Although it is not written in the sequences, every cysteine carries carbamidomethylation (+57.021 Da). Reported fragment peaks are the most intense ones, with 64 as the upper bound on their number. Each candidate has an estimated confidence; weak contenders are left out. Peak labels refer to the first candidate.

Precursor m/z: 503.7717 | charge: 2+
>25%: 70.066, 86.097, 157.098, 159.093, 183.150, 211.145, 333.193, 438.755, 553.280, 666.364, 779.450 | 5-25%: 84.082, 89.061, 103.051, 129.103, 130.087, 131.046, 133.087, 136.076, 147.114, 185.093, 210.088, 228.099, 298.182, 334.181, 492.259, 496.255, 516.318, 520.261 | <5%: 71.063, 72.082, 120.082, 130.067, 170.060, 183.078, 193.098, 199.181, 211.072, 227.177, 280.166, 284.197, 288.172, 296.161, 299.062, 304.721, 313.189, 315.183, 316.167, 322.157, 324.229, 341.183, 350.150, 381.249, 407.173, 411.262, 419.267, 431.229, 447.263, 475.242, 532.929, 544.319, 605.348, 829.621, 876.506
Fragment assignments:
mz,ion
147.114,y1
333.193,y2
496.255,y3
553.280,y4
666.364,y5
779.450,y6
876.506,y7
438.755,y7²⁺
131.046,b1
228.099,b2
341.183,b3
129.103,y1-H2O
130.087,y1-NH3
315.183,y2-H2O
316.167,y2-NH3
210.088,b2-H2O
103.051,a1
313.189,a3
183.150,internal PI-CO
199.181,internal IL-CO
211.145,internal PI
227.177,internal IL
284.197,internal ILG
322.157,internal YW-CO
324.229,internal PIL
334.181,internal LGY
350.150,internal YW
381.249,internal PILG
407.173,internal GYW
447.263,internal ILGY
520.261,internal LGYW
544.319,internal PILGY
70.066,imm. P
84.082,imm. K-NH3
86.097,imm. L/I
136.076,imm. Y
159.093,imm. W
Proposed sequence: (+43.01)-SPILGYWK, 90%
PTMs: carbamylation on the N-terminus | Error: +0.5 ppm | Neutral mass: 1005.529 Da

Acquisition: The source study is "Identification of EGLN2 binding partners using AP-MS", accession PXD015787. The sample was taken from Homo sapiens. Recorded for this sample: material: cell lysate GST pull-down; extract: GST affinity purification, tryptic peptides. The enzyme used for digestion was trypsin. Acquisition details: instrument Q Exactive, fragmentation HCD.